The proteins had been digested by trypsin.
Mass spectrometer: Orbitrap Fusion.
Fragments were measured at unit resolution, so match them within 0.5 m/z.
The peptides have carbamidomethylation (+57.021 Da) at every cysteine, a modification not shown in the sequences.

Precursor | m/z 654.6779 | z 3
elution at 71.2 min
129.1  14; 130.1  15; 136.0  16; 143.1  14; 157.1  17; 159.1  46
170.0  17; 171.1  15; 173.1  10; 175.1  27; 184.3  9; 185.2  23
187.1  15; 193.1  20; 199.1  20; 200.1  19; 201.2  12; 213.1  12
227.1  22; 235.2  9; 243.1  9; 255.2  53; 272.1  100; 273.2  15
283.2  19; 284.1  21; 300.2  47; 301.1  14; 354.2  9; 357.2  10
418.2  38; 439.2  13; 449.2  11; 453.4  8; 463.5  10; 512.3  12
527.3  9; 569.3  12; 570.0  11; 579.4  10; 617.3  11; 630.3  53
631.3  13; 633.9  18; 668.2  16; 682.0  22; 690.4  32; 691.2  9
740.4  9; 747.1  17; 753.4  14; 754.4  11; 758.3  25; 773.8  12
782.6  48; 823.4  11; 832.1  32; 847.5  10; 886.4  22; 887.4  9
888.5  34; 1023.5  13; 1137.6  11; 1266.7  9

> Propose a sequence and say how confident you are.
WLVAILENHQQPDGSVR, 99%

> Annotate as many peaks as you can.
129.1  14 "?"; 130.1  15 "?"; 136.0  16 "?"; 143.1  14 "?"; 157.1  17 "y1-H2O+"; 159.1  46 "imm W"
170.0  17 "?"; 171.1  15 "?"; 173.1  10 "?"; 175.1  27 "y1+"; 184.3  9 "?"; 185.2  23 "?"
187.1  15 "?"; 193.1  20 "?"; 199.1  20 "?"; 200.1  19 "?"; 201.2  12 "?"; 213.1  12 "?"
227.1  22 "?"; 235.2  9 "?"; 243.1  9 "?"; 255.2  53 "?"; 272.1  100 "a2+"; 273.2  15 "?"
283.2  19 "?"; 284.1  21 "?"; 300.2  47 "b2+"; 301.1  14 "?"; 354.2  9 "?"; 357.2  10 "?"
418.2  38 "y4+"; 439.2  13 "?"; 449.2  11 "?"; 453.4  8 "?"; 463.5  10 "?"; 512.3  12 "y9++"
527.3  9 "?"; 569.3  12 "y10++"; 570.0  11 "?"; 579.4  10 "?"; 617.3  11 "?"; 630.3  53 "y6+"
631.3  13 "y6+ isotope"; 633.9  18 "y11++"; 668.2  16 "?"; 682.0  22 "?"; 690.4  32 "y12++"; 691.2  9 "?"
740.4  9 "y7-H2O+"; 747.1  17 "y13++"; 753.4  14 "?"; 754.4  11 "?"; 758.3  25 "y7+"; 773.8  12 "?"
782.6  48 "y14++"; 823.4  11 "?"; 832.1  32 "y15++"; 847.5  10 "?"; 886.4  22 "y8+"; 887.4  9 "y8+ isotope"
888.5  34 "y16++"; 1023.5  13 "y9+"; 1137.6  11 "y10+"; 1266.7  9 "y11+"

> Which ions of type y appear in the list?
y1, y4, y6, y7, y8, y9, y10, y11, y12, y13, y14, y15 and y16.

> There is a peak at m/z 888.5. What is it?
m/z 888.5: y16++, the last 16 residues (LVAILENHQQPDGSVR), charge 2+.